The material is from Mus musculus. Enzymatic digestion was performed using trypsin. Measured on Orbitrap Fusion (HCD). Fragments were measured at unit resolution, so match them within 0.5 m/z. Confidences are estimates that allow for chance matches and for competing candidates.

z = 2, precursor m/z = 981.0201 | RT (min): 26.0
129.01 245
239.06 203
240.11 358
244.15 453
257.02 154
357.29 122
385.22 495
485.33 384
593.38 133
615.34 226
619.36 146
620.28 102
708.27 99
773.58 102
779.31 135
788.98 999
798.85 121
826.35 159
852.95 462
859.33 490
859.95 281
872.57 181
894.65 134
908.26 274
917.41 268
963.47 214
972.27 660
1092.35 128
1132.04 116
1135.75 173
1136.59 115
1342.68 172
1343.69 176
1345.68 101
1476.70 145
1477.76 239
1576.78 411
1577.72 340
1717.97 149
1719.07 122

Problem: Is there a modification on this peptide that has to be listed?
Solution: The answer is no.

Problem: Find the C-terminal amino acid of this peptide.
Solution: K = lysine.

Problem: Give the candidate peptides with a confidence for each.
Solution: KQKPPEAEVQPEDGALPK (99%)

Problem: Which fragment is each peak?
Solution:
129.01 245 y1-H2O
239.06 203 b2-H2O
240.11 358 b2-NH3
244.15 453 y2
257.02 154 b2
357.29 122 y3 or a3
385.22 495 b3
485.33 384 y5
593.38 133 unknown
615.34 226 unknown
619.36 146 unknown
620.28 102 unknown
708.27 99 b6
773.58 102 unknown
779.31 135 b7
788.98 999 y15^2
798.85 121 unknown
826.35 159 y8
852.95 462 y16^2
859.33 490 b16^2
859.95 281 unknown
872.57 181 unknown
894.65 134 unknown
908.26 274 unknown
917.41 268 y17^2
963.47 214 unknown
972.27 660 parent-H2O^2
1092.35 128 unknown
1132.04 116 unknown
1135.75 173 b10
1136.59 115 b10+i
1342.68 172 unknown
1343.69 176 b12-H2O
1345.68 101 unknown
1476.70 145 b13
1477.76 239 unknown
1576.78 411 y15
1577.72 340 y15+i
1717.97 149 b16
1719.07 122 b16+i

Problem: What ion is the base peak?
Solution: The m/z 788.98 peak is y15^2, meaning the last 15 residues (PPEAEVQPEDGALPK), charge 2+.

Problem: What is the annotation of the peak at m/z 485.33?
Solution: m/z 485.33 represents y5, namely the last 5 residues (GALPK), charge 1+.

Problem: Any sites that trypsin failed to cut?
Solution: 1, C-terminal to K1.

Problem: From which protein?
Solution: A-kinase anchor protein 5 (Akap5, D3YVF0), residues 95 to 112.